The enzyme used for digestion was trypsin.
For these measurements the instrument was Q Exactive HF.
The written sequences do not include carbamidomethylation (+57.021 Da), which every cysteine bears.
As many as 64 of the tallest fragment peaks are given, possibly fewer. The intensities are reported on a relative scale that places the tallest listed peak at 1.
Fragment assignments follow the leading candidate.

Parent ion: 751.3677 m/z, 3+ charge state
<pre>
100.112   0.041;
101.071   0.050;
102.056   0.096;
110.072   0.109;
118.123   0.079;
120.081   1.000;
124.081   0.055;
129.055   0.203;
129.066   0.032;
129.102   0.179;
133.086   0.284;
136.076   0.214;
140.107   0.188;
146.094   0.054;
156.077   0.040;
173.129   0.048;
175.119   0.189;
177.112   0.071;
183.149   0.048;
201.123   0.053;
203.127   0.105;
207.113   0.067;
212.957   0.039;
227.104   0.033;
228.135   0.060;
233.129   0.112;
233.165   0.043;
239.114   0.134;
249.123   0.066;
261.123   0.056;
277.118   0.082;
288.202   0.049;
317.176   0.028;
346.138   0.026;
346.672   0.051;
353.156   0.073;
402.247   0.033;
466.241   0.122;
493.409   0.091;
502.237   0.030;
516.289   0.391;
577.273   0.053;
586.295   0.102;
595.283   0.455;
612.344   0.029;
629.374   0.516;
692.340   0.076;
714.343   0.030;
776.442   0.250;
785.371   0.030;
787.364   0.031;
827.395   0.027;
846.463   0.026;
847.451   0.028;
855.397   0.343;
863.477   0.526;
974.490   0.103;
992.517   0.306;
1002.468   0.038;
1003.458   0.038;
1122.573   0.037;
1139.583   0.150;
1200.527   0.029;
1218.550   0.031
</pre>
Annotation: none made
Peptide call: unassigned